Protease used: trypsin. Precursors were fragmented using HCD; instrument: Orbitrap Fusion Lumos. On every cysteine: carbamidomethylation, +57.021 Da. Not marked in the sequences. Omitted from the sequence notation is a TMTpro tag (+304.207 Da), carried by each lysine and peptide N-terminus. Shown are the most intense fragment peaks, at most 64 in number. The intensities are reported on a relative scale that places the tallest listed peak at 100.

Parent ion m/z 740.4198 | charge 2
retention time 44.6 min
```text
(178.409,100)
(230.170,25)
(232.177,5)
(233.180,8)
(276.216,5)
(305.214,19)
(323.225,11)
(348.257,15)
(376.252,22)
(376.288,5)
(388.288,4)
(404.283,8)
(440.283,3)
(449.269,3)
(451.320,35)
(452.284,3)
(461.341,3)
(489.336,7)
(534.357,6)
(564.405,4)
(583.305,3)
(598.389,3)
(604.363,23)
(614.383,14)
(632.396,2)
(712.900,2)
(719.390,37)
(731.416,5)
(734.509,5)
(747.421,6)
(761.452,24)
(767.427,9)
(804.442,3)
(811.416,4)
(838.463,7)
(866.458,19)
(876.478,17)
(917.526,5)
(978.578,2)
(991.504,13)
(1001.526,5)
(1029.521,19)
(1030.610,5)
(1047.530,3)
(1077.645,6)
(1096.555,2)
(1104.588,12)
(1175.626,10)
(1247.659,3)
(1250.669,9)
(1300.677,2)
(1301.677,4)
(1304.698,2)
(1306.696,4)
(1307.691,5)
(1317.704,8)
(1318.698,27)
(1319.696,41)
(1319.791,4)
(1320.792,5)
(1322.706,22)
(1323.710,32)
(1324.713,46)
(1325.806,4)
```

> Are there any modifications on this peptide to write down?
None to report.

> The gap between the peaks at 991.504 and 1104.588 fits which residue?
Observed 113.084, residue mass 113.084, matched to leucine or isoleucine (L/I).

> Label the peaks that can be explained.
451.320 is y1 +K, 614.383 is y2 +Y, 761.452 is y3 +F, 876.478 is y4 +D, 991.504 is y5 +D, 1104.588 is y6 +L, 376.252 is b1 +A, 489.336 is b2 +L, 604.363 is b3 +D, 719.390 is b4 +D, 866.458 is b5 +F, 1029.521 is b6 +Y, 348.257 is a1, 461.341 is a2, 838.463 is a5, 1001.526 is a6, 731.416 is prec-H2O 2+, 305.214 is tag ion

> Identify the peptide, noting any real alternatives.
  ALDDFYK (high)

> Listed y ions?
y1, y2, y3, y4, y5 and y6.

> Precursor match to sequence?
m/z calculated: 740.4206. Resulting error: -1.1 ppm.